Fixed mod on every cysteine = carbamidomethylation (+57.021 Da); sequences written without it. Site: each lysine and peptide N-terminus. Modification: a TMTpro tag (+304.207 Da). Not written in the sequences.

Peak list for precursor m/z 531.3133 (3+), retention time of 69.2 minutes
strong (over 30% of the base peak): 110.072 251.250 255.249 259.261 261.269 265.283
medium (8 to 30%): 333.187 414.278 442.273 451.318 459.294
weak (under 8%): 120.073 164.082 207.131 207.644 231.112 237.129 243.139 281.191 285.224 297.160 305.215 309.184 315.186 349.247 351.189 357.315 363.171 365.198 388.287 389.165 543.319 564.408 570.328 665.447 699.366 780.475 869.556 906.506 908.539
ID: HQELDTLK
Posterior probability: 0.99
PTMs: only the fixed ones
Molecular formula: C58[13C]14H120N14[15N]4O21
Theoretical neutral mass: 1590.9227 Da
Protein: Vacuolar protein sorting-associated protein 16 homolog (Vps16, G3H445)
Taxon: Cricetulus griseus
Residues the ladder does not order: none
Fragment matches: y1+ 451.318 | y2+ 564.408 | y3+ 665.447 | y4+ 780.475 | b1+ 442.273 | b2+ 570.328 | b3+ 699.366 | a1+ 414.278 | imm(H) 110.072 | whole tag 305.215

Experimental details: Sample organism: Cricetulus griseus. Experimental condition: run type: fraction series; strain: CHO-K1 GS; material: cells; extract: tryptic peptides, high pH reversed-phase fraction; fraction: fraction 2. Protease: trypsin. The instrument was timsTOF Pro.